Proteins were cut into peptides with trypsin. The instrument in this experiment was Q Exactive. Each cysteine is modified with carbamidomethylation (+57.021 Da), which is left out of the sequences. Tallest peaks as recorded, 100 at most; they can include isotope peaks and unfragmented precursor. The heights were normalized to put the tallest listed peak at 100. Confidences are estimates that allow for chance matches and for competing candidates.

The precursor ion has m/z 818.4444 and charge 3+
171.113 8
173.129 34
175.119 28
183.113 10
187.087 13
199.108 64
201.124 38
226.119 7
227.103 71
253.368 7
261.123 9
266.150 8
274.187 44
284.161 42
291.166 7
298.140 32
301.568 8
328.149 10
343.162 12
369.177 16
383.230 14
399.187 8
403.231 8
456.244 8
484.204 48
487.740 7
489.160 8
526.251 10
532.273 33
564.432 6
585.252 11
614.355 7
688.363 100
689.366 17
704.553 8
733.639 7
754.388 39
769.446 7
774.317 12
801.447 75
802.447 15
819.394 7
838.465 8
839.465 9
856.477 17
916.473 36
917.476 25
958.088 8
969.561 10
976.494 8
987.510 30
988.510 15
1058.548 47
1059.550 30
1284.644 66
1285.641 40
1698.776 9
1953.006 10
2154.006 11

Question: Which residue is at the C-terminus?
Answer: That is arginine (R).

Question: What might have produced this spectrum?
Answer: VTTVLDNLIVTPEAADLGVEEVR - confident, 99%

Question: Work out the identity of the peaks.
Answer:
688.363	y6
801.447	y7
227.103	internal-PE
1284.644	y12
199.108	internal-TP
484.204	internal-PEAAD
1058.548	y10
274.187	y2
284.161	b3-18
1285.641	y12 M+1
201.124	b2
916.473	y8
173.129	a2
532.273	y4
298.140	internal-PEA
1059.550	y10 M+1
987.510	y9
175.119	y1
917.476	y8 M+1
856.477	b8
689.366	y6 M+1
369.177	internal-PEAA
802.447	y7 M+1
988.510	y9 M+1
383.230	b4-18
343.162	internal-LDN
183.113	b2-18
328.149	internal-TPE
969.561	b9
171.113	internal-LG
838.465	b8-18
399.187	internal-TPEA
403.231	y3
456.244	internal-LDNL

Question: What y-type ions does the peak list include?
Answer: y1, y2, y3, y4, y6, y7, y8, y9, y10 and y12.

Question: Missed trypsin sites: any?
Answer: Zero.